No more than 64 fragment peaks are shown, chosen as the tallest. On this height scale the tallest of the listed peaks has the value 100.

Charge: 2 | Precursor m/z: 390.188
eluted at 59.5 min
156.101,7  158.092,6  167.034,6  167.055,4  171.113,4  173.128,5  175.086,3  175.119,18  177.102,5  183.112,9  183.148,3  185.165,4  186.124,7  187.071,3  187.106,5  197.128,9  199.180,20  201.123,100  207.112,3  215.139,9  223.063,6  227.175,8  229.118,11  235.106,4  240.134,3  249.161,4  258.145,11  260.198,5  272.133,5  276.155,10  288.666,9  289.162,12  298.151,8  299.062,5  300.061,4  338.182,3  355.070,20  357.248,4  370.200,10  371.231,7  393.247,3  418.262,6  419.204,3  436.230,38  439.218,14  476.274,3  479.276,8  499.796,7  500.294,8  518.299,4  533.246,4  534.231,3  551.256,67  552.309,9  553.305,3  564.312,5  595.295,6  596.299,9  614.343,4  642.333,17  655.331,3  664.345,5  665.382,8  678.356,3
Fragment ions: y1 +R = 175.119 | y3 +GG = 289.162 | y4 +F = 436.230 | y5 +D = 551.256 | y6 +I = 664.345 | b2 +DI = 229.118 | y1-NH3 = 158.092 | y3-NH3 = 272.133 | y4-NH3 = 419.204 | y5-H2O = 533.246 | y5-NH3 = 534.231 | a2 = 201.123
Ranking:
- DIDFGGR [0.99]
Backbone bonds with an ion: 5 of 6
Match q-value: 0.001
Protein match: dITP/XTP pyrophosphatase (aq_202, O66580)
Species: Aquifex aeolicus
Residues whose order the peaks leave open: none

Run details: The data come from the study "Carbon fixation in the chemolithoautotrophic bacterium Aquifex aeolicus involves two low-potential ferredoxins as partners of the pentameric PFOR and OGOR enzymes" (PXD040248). Species of origin: Aquifex aeolicus. The sample: strain: VF5; material: cells; medium: SME mineral medium with thiosulfate under H2/CO2; time: late exponential phase; extract: total protein extract (5% SDS), S-Trap digestion. The peptides come from proteins digested with trypsin. Acquisition: HCD on Q Exactive.